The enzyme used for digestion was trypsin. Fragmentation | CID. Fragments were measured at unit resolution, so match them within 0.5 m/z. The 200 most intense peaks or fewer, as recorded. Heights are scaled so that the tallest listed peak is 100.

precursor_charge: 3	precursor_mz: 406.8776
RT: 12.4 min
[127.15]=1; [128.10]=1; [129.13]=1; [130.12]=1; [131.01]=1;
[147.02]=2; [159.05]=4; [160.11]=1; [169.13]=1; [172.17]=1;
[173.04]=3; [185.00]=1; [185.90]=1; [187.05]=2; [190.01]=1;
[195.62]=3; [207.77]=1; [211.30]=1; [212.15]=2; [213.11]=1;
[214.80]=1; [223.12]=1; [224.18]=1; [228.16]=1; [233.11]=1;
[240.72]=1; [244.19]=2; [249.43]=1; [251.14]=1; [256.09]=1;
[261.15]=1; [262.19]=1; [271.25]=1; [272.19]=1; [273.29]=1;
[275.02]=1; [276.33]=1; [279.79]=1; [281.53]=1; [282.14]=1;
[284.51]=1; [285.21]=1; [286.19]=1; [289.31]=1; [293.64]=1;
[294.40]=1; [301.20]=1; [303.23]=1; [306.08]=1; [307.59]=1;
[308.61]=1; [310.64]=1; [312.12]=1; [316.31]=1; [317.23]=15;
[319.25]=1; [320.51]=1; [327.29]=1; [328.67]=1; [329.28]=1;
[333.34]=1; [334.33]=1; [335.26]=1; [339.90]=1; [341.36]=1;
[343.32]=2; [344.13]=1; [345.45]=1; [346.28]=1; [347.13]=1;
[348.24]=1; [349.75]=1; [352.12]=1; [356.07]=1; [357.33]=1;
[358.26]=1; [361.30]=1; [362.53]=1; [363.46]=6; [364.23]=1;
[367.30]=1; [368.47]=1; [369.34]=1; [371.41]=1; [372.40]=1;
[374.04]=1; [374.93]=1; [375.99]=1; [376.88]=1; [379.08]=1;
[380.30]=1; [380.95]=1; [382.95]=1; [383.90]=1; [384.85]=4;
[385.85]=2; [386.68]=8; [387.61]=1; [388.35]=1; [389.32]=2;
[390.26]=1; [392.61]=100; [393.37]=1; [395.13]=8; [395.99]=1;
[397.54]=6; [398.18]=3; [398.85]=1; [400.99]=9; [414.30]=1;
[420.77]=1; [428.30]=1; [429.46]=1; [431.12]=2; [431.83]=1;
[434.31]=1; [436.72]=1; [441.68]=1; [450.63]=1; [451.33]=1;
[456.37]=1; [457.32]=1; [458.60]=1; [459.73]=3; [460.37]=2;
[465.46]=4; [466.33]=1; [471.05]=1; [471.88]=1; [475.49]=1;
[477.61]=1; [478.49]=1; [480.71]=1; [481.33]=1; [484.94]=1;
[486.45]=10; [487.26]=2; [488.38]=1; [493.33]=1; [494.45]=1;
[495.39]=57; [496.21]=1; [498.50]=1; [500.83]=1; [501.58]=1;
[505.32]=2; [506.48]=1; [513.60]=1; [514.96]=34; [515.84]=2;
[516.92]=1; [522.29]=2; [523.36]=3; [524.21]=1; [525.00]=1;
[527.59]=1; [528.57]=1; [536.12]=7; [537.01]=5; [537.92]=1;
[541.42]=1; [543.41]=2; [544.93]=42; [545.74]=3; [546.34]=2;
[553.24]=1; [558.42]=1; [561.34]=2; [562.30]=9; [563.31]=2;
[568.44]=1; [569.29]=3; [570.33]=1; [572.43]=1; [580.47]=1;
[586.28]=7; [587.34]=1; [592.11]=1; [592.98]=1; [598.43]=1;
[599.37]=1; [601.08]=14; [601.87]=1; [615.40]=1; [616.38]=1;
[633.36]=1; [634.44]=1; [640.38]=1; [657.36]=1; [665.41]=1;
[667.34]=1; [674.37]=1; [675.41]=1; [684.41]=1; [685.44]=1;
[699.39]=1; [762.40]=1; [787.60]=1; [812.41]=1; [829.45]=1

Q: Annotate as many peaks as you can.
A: y_3 2+ 195.62, y_5 562.30, y_6 2+ 317.23, y_8 2+ 459.73, y_9 2+ 495.39, y_10 2+ 544.93, b_5 586.28, y_9-H2O 2+ 486.45, b_5-NH3 569.29, precursor-H2O 3+ 400.99, y_5 iso1 563.31, b_5-NH3 iso1 570.33, b_5 iso1 587.34

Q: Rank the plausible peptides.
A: {"[+43.0058]-SVAREAGDRSK": "fairly confident, 85%"}

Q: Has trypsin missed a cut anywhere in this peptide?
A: 2, on the C-terminal side of R4 and R9.

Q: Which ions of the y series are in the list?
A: y3, y5, y6, y8, y9 and y10.

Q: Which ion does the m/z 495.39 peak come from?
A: The ion observed at m/z 495.39 is y_9 2+. It represents the last 9 residues (AREAGDRSK), charge 2+.